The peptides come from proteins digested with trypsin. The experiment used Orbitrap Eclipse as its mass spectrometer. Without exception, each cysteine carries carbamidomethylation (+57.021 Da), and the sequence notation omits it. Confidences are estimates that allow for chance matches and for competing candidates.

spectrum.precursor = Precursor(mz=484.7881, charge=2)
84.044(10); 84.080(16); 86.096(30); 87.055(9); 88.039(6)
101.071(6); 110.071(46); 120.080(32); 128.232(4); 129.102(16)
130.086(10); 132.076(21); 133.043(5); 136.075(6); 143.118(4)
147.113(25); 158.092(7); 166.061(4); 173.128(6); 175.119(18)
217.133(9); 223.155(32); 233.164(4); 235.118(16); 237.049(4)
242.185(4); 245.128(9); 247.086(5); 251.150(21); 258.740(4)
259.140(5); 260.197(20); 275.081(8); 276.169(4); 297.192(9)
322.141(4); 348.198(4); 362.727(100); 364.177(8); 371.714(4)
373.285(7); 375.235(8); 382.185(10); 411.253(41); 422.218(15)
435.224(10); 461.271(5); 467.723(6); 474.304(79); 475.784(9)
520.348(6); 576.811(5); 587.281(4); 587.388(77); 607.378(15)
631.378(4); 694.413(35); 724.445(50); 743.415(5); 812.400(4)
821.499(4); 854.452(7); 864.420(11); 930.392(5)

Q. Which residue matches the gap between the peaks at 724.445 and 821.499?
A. The spacing of 97.054 matches proline (P), whose residue mass is 97.053.

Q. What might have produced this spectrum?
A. FPHIVVTR - 0.99

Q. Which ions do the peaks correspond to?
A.
175.119 → y1 +R
276.169 → y2 +T
375.235 → y3 +V
474.304 → y4 +V
587.388 → y5 +I
724.445 → y6 +H
362.727 → y6++
821.499 → y7 +P
411.253 → y7++
245.128 → b2 +FP
382.185 → b3 +H
158.092 → y1-NH3
259.140 → y2-NH3
364.177 → b3-H2O
217.133 → a2
475.784 → prec-H2O++
223.155 → HI-CO internal
235.118 → PH internal
251.150 → HI internal
86.096 → immonium L/I
110.071 → immonium H
120.080 → immonium F

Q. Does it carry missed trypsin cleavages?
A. Zero.

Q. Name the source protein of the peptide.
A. Thioredoxin, putative (TGME49_209950, A0A125YN61), residues 214 to 221.